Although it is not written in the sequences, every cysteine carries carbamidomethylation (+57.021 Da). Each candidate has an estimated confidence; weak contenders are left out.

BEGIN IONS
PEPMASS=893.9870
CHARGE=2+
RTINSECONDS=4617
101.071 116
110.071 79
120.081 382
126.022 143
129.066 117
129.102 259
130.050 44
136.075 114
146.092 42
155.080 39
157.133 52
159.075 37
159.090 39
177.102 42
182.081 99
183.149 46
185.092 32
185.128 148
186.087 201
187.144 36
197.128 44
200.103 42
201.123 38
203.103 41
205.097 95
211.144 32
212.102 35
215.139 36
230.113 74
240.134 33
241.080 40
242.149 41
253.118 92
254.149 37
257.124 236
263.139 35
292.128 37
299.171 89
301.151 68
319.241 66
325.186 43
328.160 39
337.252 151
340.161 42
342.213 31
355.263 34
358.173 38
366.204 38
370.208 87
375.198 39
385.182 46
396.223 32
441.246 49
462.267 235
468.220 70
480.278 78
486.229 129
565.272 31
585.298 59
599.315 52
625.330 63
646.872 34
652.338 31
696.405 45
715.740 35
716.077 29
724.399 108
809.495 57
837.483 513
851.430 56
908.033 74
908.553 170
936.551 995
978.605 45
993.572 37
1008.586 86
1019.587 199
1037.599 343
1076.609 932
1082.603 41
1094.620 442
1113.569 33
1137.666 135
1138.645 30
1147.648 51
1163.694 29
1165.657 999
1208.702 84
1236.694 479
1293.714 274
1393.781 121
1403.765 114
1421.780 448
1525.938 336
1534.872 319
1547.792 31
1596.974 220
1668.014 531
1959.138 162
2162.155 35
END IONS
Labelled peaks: y1 = 182.081; y2 = 253.118; y3 = 366.204; y9 = 851.430; b1 = 130.050; b5 = 625.330; b6 = 724.399; b7 = 837.483; b8 = 936.551; b9 = 1037.599; b10 = 1094.620; b11 = 1165.657; b12 = 1236.694; b13 = 1293.714; b14 = 1421.780; b2-18 = 241.080; b9-18 = 1019.587; b10-18 = 1076.609; b11-18 = 1147.648; b14-18 = 1403.765; a6 = 696.405; a8 = 908.553; a11 = 1137.666; a12 = 1208.702; a14 = 1393.781; int. GA = 129.066; int. IA-28 = 157.133; int. TG = 159.075; int. PI-28 = 183.149; int. IA = 185.128; int. GQ = 186.087; int. GAA = 200.103; int. VT = 201.123; int. PI = 211.144; int. TGA-18 = 212.102; int. TGA = 230.113; int. QI = 242.149; int. AGQ = 257.124; int. GQI = 299.171; int. TGAA = 301.151; int. AAGQ = 328.160; int. AGQI = 370.208; imm Q = 101.071; imm Y = 136.075
Proposed peptide: [Acetyl]-SEPIRVLVTGAAGQIAY [0.99]
Modified residues: acetylation on the N-terminus | Theoretical neutral mass: 1785.9625 Da | Precursor error: -1.7 ppm | Intensity explained: 64% | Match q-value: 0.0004 | Protein: Malate dehydrogenase, cytoplasmic (Mdh1, P14152) | Position in protein: 2-18 | Taxon: Mus musculus | Observed mass: 1785.959 Da | Order not shown by the fragments: E2-R5

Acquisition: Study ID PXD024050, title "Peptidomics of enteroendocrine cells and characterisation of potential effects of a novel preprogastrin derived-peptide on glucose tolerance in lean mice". The sample derives from Mus musculus. No protease was added before measurement. Measured on Q Exactive.